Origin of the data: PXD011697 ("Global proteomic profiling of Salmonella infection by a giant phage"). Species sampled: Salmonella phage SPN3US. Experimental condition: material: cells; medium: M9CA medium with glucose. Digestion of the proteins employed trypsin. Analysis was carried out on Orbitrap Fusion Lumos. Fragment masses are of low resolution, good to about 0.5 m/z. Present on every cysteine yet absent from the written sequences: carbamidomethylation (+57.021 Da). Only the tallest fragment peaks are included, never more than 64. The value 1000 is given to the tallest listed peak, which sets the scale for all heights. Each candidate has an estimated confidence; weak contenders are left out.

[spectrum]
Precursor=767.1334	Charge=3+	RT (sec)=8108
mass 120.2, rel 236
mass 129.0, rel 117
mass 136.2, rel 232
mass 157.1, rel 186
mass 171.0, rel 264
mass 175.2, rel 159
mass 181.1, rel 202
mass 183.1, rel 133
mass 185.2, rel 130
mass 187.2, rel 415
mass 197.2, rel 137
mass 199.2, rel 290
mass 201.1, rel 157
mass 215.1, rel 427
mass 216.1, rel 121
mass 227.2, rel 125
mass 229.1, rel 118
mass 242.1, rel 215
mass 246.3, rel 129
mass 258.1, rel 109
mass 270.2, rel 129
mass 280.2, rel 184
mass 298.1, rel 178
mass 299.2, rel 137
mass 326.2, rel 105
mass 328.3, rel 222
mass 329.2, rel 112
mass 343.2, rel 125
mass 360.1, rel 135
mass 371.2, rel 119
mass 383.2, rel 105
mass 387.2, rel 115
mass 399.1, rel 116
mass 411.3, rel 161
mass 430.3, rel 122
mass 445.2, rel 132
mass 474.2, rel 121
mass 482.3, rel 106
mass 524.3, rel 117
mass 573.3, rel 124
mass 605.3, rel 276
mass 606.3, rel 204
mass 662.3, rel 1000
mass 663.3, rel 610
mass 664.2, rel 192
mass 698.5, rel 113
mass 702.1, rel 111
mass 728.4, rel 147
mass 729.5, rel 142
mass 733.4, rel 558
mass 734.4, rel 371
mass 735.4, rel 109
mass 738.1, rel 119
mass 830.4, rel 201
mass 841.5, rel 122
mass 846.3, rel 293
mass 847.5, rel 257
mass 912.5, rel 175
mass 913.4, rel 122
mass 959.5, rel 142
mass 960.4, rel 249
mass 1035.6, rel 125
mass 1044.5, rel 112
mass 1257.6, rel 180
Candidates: {"TLLFGTILAIPTVILAGPVYAR": "fairly high"}
Chemical formula: C111H183N25O27
Precursor error: +3.0 ppm
Bond coverage: 9 of 21
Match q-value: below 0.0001
Measured neutral mass: 2298.378 Da
Fragment assignments:
662.3,y6
733.4,y7
215.1,b2
187.2,a2
846.3,y8
605.3,y5
120.2,imm(F)
328.3,b3
912.5,b9-H2O
175.2,y1
728.4,b7-H2O
959.5,y9
246.3,y2
913.4,b9-H2O M+1
841.5,b8-H2O
229.1,y2-NH3